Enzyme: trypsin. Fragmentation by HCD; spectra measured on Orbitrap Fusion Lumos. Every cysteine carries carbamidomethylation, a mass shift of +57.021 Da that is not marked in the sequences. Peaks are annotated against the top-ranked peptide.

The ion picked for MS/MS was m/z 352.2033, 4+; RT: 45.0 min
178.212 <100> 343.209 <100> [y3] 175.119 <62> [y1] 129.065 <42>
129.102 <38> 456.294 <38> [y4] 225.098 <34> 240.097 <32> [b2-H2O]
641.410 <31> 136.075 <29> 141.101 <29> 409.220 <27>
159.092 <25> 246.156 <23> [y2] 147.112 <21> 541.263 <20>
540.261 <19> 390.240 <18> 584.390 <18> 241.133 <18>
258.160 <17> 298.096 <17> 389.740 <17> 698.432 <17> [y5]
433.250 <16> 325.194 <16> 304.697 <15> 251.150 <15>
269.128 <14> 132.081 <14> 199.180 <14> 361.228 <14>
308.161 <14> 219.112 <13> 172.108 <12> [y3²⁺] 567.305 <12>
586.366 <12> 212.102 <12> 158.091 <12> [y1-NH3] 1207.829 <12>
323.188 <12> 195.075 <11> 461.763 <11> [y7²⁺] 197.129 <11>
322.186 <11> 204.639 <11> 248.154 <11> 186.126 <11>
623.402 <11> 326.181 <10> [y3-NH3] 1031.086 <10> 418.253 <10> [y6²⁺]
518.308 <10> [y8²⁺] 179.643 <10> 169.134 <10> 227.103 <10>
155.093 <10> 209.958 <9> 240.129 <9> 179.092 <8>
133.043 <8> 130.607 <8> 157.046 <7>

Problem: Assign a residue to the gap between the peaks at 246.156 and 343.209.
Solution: A difference of 97.053 is observed; it matches proline (P), residue mass 97.053.

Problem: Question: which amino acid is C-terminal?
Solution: Arginine (R)

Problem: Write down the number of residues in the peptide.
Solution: 11 residues in total.

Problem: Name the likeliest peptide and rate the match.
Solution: EQLLSHK[GG]LPAR
Certainty: 99%